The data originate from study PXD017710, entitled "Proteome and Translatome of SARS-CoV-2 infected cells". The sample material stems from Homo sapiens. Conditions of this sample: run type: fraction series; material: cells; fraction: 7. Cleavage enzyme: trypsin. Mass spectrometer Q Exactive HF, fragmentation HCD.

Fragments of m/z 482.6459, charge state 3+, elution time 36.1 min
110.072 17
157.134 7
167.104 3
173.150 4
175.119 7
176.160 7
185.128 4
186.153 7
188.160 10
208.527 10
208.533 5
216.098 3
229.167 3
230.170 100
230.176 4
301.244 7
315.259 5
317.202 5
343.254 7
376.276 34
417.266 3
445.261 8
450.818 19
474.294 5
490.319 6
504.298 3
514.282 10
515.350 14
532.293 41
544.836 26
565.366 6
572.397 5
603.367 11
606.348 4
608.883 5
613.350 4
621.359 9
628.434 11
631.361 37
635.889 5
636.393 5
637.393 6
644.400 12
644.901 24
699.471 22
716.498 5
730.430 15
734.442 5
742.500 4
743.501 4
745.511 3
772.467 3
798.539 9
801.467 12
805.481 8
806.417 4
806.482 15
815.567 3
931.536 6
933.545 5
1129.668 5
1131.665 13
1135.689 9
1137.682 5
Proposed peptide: (+229.16)-SGASVVAIRK(+229.16)
Certainty: 0.99
Mods: a TMT 6/10/11-plex tag on the N-terminus and a TMT 6/10/11-plex tag on K10; Molecular formula: C58[13C]8H118N16[15N]2O17; Calculated monoisotopic mass: 1444.9131 Da; Mass error: +1.9 ppm; Intensity explained: 52%; Bonds covered: 7 of 9; From protein: Heterochromatin protein 1-binding protein 3 (HP1BP3, Q5SSJ5); Protein positions: 176-185; Observed mass: 1444.916 Da
Matched peaks:
110.072 17 none
157.134 7 none
167.104 3 none
173.150 4 none
175.119 7 none
176.160 7 none
185.128 4 none
186.153 7 none
188.160 10 none
208.527 10 none
208.533 5 none
216.098 3 int GAS
229.167 3 none
230.170 100 cleaved tag
230.176 4 none
301.244 7 none
315.259 5 none
317.202 5 b1
343.254 7 none
376.276 34 y1
417.266 3 a3
445.261 8 b3
450.818 19 none
474.294 5 none
490.319 6 none
504.298 3 a4
514.282 10 b4-H2O
515.350 14 y2-NH3
532.293 41 b4
544.836 26 none
565.366 6 y9 2+
572.397 5 none
603.367 11 a5
606.348 4 none
608.883 5 none
613.350 4 b5-H2O
621.359 9 none
628.434 11 y3-NH3
631.361 37 b5
635.889 5 none
636.393 5 none
637.393 6 none
644.400 12 none
644.901 24 none
699.471 22 y4-NH3
716.498 5 y4
730.430 15 b6
734.442 5 none
742.500 4 none
743.501 4 none
745.511 3 none
772.467 3 none
798.539 9 y5-NH3
801.467 12 b7
805.481 8 none
806.417 4 none
806.482 15 none
815.567 3 y5
931.536 6 none
933.545 5 none
1129.668 5 none
1131.665 13 none
1135.689 9 none
1137.682 5 none